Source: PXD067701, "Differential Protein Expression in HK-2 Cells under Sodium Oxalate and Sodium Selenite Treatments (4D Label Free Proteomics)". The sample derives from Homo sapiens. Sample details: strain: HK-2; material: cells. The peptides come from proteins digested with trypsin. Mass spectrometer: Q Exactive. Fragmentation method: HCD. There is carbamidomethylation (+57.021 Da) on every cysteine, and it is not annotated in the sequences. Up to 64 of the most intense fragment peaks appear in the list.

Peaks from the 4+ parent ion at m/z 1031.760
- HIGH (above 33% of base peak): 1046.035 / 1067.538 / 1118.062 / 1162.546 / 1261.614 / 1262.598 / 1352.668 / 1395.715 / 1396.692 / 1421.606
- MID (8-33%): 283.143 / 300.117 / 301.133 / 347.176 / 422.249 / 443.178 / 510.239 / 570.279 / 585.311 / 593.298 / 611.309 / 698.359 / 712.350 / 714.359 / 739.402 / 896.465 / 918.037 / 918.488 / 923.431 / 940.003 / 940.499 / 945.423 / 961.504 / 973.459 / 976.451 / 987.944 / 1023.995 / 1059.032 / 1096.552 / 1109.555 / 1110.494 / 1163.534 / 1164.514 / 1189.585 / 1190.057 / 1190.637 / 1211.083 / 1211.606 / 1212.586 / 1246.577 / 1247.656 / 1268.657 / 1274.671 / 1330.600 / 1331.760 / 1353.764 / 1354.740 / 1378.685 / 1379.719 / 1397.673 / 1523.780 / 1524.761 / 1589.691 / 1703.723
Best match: unknown